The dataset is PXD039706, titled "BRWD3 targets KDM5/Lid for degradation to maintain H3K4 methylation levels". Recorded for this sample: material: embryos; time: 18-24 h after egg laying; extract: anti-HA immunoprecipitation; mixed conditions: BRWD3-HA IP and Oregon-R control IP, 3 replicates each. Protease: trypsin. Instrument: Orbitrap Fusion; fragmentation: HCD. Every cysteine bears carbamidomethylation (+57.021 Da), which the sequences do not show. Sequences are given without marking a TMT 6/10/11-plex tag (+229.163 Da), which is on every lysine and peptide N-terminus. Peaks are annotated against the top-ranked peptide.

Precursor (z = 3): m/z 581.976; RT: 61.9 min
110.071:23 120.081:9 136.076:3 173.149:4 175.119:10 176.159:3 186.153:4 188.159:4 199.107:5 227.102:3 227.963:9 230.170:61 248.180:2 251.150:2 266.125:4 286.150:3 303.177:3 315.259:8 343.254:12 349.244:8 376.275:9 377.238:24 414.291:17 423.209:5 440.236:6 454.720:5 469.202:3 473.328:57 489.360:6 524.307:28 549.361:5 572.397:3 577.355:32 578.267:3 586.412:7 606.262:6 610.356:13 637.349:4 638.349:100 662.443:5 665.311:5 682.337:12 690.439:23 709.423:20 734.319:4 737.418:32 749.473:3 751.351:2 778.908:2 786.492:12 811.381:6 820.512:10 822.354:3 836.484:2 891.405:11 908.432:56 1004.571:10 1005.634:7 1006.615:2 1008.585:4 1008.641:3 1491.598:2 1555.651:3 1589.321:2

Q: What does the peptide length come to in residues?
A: It contains 12 residues.

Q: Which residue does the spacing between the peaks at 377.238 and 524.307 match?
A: The two peaks differ by 147.069; this matches phenylalanine (F), residue mass 147.068.

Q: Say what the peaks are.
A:
175.119  y1 +R
303.177  y2 +Q
440.236  y3 +H
682.337  y5 +NQ
811.381  y6 +E
908.432  y7 +P
454.720  y7^2+
377.238  b1 +F
524.307  b2 +F
638.349  b3 +N
737.418  b4 +V
836.484  b5 +V
286.150  y2-NH3
423.209  y3-NH3
665.311  y5-NH3
891.405  y7-NH3
349.244  a1
610.356  a3
709.423  a4
199.107  int. PE-CO
227.102  int. PE
266.125  int. QH
469.202  int. PENQ
606.262  int. PENQH
734.319  int. PENQHQ
110.071  immonium H
120.081  immonium F
230.170  tag ion

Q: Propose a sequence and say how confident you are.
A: FFNVVPENQHQR 0.99

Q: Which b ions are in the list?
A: b1, b2, b3, b4 and b5.

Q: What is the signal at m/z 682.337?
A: The ion y5 gives the peak at m/z 682.337; it corresponds to the last 5 residues (NQHQR), charge 1+.